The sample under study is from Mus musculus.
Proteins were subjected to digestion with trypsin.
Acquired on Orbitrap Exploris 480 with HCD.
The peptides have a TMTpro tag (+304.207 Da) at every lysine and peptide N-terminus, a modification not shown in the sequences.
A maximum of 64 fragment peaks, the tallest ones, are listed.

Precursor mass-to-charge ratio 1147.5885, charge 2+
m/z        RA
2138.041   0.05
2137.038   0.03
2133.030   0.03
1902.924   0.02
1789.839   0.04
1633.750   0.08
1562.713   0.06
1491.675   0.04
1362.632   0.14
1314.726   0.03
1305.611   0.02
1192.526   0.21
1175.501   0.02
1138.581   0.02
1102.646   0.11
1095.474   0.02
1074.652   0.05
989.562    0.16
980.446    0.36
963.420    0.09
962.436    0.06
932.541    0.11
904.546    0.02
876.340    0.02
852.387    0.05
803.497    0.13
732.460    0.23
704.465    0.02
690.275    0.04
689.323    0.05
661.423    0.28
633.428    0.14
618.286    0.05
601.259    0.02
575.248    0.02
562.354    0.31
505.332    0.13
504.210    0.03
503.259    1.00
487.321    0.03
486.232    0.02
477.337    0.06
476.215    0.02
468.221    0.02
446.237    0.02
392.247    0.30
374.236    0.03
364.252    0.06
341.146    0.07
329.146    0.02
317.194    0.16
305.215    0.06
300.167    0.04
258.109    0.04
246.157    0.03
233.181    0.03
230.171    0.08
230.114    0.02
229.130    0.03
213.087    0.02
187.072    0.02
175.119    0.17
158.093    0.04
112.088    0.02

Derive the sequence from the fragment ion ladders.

Precursor at m/z 1147.5885 and 2+, hence neutral mass 2293.162 Da.

With water plus a proton (19.018) as the starting point, the y ladder from the C-terminus reads:
y1 175.119: +156.101 = R
y2 246.157: +71.038 = A
y3 317.194: +71.037 = A
y4 446.237: +129.043 = E
y5 503.259: +57.022 = G
y6 618.286: +115.027 = D
y7 689.323: +71.037 = A
y8 852.387: +163.064 = Y
y9 980.446: +128.059 = Q
y10 1095.474: +115.028 = D
y11 1192.526: +97.052 = P
y12 1305.611: +113.085 = L/I
y13 1362.632: +57.021 = G
y14 1491.675: +129.043 = E
y15 1562.713: +71.038 = A
y16 1633.750: +71.037 = A
y ion 1789.839: +156.089 = maybe R, or G + V; order not shown
y ion 1902.924: +113.085 = L/I
The gap from the last y ion to the whole peptide (MH+) is 391.25, which corresponds to S with the terminal +304.21

b ions: N-terminus first, starting mass one proton (1.007):
b1 392.247: +391.240 = S with the terminal +304.21
b2 505.332: +113.085 = L/I
b3 562.354: +57.022 = G
b4 661.423: +99.069 = V
b5 732.460: +71.037 = A
b6 803.497: +71.037 = A
b7 932.541: +129.044 = E
b8 989.562: +57.021 = G
b9 1102.646: +113.084 = L/I
b11 1314.726: +212.080 = maybe D + P; order not shown

The peptide SLGVAAEGLPDQYADGEAAR is the match, with a theoretical mass of 2293.151 Da. Telling L from I takes more than these masses.

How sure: 99%
Fragment matches:
112.088 imm R-NH3
158.093 y1-NH3
175.119 y1
187.072 internal-EG
213.087 internal-PD
229.130 y2-NH3
246.157 y2
258.109 internal-AEG
300.167 y3-NH3
305.215 intact tag
317.194 y3
329.146 internal-AAEG
341.146 internal-PDQ
364.252 a1
392.247 b1
446.237 y4
477.337 a2
486.232 y5-NH3
487.321 b2-H2O
503.259 y5
504.210 internal-PDQY
505.332 b2
562.354 b3
575.248 internal-PDQYA
601.259 y6-NH3
618.286 y6
633.428 a4
661.423 b4
689.323 y7
690.275 internal-PDQYAD
704.465 a5
732.460 b5
803.497 b6
852.387 y8
904.546 a7
932.541 b7
962.436 y9-H2O
963.420 y9-NH3
980.446 y9
989.562 b8
1074.652 a9
1095.474 y10
1102.646 b9
1138.581 precursor-H2O++
1175.501 y11-NH3
1192.526 y11
1305.611 y12
1314.726 b11
1362.632 y13
1491.675 y14
1562.713 y15
1633.750 y16
1789.839 y18
1902.924 y19